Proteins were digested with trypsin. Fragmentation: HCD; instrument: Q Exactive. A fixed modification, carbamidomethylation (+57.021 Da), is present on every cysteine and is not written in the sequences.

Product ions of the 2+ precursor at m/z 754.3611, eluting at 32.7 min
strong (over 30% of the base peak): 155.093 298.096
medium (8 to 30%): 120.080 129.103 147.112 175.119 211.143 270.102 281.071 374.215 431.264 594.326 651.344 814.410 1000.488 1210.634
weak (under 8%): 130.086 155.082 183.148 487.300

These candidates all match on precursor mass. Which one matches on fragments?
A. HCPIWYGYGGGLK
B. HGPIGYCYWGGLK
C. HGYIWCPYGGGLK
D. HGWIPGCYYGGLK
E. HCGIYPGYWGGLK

HCPIWYGYGGGLK, choice A.

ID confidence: 99%
Ions assigned: [(129.103, "y1-H2O"), (130.086, "y1-NH3"), (147.112, "y1"), (183.148, "int PI-CO"), (211.143, "int PI"), (270.102, "a2"), (298.096, "b2"), (431.264, "y5"), (594.326, "y6"), (651.344, "y7"), (814.410, "y8"), (1000.488, "y9"), (1210.634, "y11")]